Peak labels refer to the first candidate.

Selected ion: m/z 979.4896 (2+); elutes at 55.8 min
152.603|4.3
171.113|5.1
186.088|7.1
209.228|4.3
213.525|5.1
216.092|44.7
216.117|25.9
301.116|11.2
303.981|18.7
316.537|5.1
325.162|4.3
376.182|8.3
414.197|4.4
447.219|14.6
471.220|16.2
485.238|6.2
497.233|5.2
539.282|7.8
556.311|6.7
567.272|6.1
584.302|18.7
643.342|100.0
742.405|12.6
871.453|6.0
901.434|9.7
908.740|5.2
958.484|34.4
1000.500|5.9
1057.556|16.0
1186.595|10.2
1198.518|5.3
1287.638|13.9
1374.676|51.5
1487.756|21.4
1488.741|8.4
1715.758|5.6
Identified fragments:
376.182 → y(3) +NDK
447.219 → y(4) +A
643.342 → y(6) +PV
742.405 → y(7) +V
871.453 → y(8) +E
958.484 → y(9) +S
1057.556 → y(10) +V
1186.595 → y(11) +E
1287.638 → y(12) +T
1374.676 → y(13) +S
1487.756 → y(14) +I
171.113 → b(2) +VA
471.220 → b(5) +DGQ
584.302 → b(6) +I
901.434 → b(9) +STE
1000.500 → b(10) +V
567.272 → b(6)-NH3
556.311 → a(6)
186.088 → internal GQ
301.116 → internal DGQ
414.197 → internal DGQI
497.233 → internal PVAND
Proposed sequence: VADGQISTEVSEVPVANDK (secure, 99%)
Theoretical neutral mass: 1956.9640 Da; Intensity explained: 72%; Bond coverage: 12 of 18; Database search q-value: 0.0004; Taxon: Bos taurus; Order not shown by the fragments: V1-A2, D3-Q5, P14-V15, N17-K19

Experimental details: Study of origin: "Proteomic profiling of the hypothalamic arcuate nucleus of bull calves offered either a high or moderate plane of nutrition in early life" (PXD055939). The sample material stems from Bos taurus. Experimental condition: material: hypothalamic arcuate nucleus. Proteolytic enzyme: trypsin. Fragmentation by HCD; spectra measured on Q Exactive HF.